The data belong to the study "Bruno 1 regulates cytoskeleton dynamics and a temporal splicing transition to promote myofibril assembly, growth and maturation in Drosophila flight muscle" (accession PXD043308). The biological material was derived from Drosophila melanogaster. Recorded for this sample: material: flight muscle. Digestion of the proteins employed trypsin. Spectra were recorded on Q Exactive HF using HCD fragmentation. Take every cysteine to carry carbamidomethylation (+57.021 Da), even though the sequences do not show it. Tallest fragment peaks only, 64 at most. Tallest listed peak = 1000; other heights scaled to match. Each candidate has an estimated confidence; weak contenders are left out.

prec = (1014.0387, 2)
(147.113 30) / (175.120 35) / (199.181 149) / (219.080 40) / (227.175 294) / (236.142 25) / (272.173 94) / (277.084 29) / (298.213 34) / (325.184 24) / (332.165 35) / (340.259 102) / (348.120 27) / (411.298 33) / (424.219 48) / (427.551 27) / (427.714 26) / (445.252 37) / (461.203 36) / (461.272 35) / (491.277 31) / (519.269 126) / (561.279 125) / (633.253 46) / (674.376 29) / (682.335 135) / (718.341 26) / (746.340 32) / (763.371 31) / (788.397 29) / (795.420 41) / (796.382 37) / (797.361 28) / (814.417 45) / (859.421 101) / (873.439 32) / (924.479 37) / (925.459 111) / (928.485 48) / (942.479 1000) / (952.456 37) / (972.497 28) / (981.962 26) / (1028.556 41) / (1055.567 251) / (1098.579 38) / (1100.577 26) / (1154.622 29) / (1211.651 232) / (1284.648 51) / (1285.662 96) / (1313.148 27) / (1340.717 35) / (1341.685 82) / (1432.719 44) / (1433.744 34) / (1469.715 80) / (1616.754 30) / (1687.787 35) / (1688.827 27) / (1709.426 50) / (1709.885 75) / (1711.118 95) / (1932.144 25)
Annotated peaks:
147.113 y1
424.219 y3
561.279 y4
788.397 y6
942.479 y8
1055.567 y9
1154.622 y10
1211.651 y11
1340.717 y12
1469.715 y13
1616.754 y14
1687.787 y15
227.175 b2
340.259 b3
411.298 b4
873.439 b8
972.497 b9
925.459 y8-NH3
199.181 a2
219.080 int(AM[Oxidation])
277.084 int(M[Oxidation]E)
298.213 int(LIA)
332.165 int(IAM[Oxidation])
348.120 int(AM[Oxidation]E)
461.203 int(IAM[Oxidation]E)
519.269 int(PGNLH)
682.335 int(PGNLHY)
Match: ILIAM[Oxidation]EEGVIPGNLHYNK
Conf.: 0.99
Formula: C91H147N23O27S; Precursor mass error: +3.5 ppm; Explained intensity: 66%; Neutral mass: 2026.063 Da